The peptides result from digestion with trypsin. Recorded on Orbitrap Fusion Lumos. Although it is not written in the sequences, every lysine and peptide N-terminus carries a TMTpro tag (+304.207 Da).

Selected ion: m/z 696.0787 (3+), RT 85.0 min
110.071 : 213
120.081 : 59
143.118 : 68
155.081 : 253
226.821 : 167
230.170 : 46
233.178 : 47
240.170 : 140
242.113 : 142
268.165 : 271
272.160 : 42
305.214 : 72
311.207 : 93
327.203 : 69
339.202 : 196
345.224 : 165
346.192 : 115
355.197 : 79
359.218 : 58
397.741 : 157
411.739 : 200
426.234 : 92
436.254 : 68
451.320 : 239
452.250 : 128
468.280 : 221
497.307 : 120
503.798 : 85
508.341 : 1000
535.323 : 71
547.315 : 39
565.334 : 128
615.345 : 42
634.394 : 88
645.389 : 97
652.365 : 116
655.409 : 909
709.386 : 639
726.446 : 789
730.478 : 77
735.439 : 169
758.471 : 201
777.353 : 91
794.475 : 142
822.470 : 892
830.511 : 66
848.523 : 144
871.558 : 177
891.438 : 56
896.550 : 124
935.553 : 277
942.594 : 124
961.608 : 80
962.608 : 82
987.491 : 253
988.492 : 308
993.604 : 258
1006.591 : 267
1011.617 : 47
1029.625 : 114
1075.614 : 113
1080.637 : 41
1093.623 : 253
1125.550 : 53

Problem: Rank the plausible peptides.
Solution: M[Oxidation]ISGILASPGIAFGK - almost certain

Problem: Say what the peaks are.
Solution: 120.081 -> imm(F); 155.081 -> internal PG; 242.113 -> internal SPG; 268.165 -> internal PGI; 272.160 -> internal LAS; 305.214 -> intact tag; 339.202 -> internal PGIA; 355.197 -> internal SPGI; 451.320 -> y1; 452.250 -> b1; 497.307 -> y7++; 508.341 -> y2; 565.334 -> b2; 645.389 -> b4-CH4SO; 652.365 -> b3; 655.409 -> y3; 709.386 -> b4; 726.446 -> y4; 758.471 -> b5-CH4SO; 794.475 -> a5; 822.470 -> b5; 871.558 -> b6-CH4SO; 896.550 -> y6; 935.553 -> b6; 942.594 -> b7-CH4SO; 993.604 -> y7; 1006.591 -> b7; 1029.625 -> b8-CH4SO; 1075.614 -> b8-H2O; 1080.637 -> y8; 1093.623 -> b8
Probable second peptide in the scan: MVVTLIHPIAMDDGLR/3 at m/z 695.72, with 345.224 -> y3; 535.323 -> b2; 634.394 -> b3; 735.439 -> b4; 777.353 -> y7; 848.523 -> b5; 961.608 -> b6; 987.491 -> y9